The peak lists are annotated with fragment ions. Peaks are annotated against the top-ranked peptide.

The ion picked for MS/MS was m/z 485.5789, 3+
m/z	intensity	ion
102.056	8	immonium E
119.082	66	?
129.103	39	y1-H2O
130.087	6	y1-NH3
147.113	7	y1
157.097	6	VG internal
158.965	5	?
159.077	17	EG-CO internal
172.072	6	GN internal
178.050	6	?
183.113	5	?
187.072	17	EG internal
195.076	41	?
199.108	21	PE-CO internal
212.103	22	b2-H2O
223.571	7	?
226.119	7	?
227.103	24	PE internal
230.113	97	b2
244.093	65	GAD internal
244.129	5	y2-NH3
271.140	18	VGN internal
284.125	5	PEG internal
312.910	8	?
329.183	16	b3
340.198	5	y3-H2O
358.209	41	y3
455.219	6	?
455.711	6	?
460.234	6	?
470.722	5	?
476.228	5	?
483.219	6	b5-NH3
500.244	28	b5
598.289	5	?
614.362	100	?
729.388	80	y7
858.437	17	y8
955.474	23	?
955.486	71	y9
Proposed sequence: TQVGNPEGADKPNK
Posterior probability: 0.99
Mods: none
Chemical formula: C60H99N19O23
Monoisotopic mass: 1453.7161 Da
Error: -0.9 ppm
Share of listed intensity explained: 68%
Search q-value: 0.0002
Organism: Verticillium dahliae

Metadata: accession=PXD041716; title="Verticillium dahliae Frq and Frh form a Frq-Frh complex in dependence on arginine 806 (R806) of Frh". Organism of origin: Verticillium dahliae JR2. The sample: strain: JR2; material: mycelium; medium: simulated xylem medium; time: 2 days; extract: GFP pull-down eluate. Digest: trypsin. Instrument used: Q Exactive HF. Peaks come from MaxQuant's processed lists, in which most multiply charged fragments are given as 1+.